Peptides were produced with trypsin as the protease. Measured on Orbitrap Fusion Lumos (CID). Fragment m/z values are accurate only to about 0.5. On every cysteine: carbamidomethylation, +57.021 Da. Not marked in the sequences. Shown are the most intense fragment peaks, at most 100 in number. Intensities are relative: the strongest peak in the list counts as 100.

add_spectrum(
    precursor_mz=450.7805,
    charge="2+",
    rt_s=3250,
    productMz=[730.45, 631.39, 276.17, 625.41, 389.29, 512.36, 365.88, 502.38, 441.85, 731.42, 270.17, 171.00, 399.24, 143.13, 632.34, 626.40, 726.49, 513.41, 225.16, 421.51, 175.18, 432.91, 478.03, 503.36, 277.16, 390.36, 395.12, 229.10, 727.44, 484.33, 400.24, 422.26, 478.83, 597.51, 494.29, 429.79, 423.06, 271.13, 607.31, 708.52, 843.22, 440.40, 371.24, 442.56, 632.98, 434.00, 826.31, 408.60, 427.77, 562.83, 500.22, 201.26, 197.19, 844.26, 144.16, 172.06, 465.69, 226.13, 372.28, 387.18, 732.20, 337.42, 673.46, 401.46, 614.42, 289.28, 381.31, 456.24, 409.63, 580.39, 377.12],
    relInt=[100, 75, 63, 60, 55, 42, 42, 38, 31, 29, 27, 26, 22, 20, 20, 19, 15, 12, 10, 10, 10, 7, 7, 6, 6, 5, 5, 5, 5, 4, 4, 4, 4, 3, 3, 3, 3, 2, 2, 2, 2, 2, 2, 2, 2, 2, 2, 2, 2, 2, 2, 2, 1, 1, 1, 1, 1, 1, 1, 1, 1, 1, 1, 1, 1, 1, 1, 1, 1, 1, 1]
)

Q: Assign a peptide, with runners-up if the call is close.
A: GIVELLTR
Probability: 99%

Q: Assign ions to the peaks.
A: y_1 (175.18), y_2 (276.17), y_3 (389.29), y_4 (502.38), y_5 (631.39), y_6 (730.45), y_6 2+ (365.88), b_2 (171.00), b_3 (270.17), b_4 (399.24), b_5 (512.36), b_6 (625.41), b_7 (726.49), b_5-H2O (494.29), b_6-H2O (607.31), b_7-H2O (708.52), a_2 (143.13), a_6 (597.51), parent-H2O 2+ (441.85), y_3 isotope (390.36), b_4 isotope (400.24), y_4 isotope (503.36), b_5 isotope (513.41), b_6 isotope (626.40), y_5 isotope (632.34), b_7 isotope (727.44), y_6 isotope (731.42)

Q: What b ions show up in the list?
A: b2, b3, b4, b5, b6 and b7.

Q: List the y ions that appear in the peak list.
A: y1, y2, y3, y4, y5 and y6.